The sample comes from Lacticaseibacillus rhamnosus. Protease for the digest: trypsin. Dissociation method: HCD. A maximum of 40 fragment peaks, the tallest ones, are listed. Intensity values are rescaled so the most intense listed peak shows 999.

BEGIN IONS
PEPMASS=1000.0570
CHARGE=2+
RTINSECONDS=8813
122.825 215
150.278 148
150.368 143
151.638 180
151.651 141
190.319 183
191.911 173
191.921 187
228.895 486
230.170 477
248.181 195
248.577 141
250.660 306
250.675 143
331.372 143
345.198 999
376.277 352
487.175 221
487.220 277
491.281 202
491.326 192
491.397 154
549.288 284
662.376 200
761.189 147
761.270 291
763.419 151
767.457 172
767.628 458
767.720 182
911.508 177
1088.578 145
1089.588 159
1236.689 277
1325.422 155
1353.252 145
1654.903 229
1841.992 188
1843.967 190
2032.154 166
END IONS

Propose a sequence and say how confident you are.
[TMT6plex]-N[Deamidated]GFITPLDQYMLK[TMT6plex] (99%)

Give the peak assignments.
376.277 y1; 1236.689 y8; 1654.903 y12; 345.198 b1; 549.288 b3; 662.376 b4; 763.419 b5; 1088.578 b8; 230.170 tag ion; 1089.588 b8+i

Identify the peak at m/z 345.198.
The identity of the m/z 345.198 peak is b1: the first residue (N), charge 1+.

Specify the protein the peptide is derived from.
ABC transporter substrate-binding protein (CYJ91_04450, A0A0E3CQZ4), residues 118 to 130; it is shared, with other genes numbering 1.

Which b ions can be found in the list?
b1, b3, b4, b5 and b8.